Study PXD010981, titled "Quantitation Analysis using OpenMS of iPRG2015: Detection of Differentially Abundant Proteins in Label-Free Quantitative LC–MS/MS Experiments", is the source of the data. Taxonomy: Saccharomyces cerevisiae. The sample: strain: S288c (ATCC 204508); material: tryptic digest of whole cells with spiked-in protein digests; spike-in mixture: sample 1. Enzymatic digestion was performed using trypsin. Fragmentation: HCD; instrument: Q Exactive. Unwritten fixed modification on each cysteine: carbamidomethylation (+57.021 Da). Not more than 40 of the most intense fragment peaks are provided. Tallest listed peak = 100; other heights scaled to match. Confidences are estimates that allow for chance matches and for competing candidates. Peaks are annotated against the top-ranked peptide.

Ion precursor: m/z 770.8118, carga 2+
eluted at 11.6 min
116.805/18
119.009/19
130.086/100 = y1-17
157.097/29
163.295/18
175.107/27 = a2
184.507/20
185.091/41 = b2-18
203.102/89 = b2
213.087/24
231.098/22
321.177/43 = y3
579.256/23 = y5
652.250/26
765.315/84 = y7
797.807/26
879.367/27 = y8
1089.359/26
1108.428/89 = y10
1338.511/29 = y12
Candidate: TTTEDNNGEEESSK, good, 90%
Modified residues: none
Chemical formula: C58H93N17O32
Calculated monoisotopic mass: 1539.6173 Da
Explained intensity: 71%
Backbone bonds with an ion: 6 of 13
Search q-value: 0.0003
Protein match: Mitochondrial intermembrane space import and assembly protein 40 (MIA40, P36046)
Neutral mass: 1539.609 Da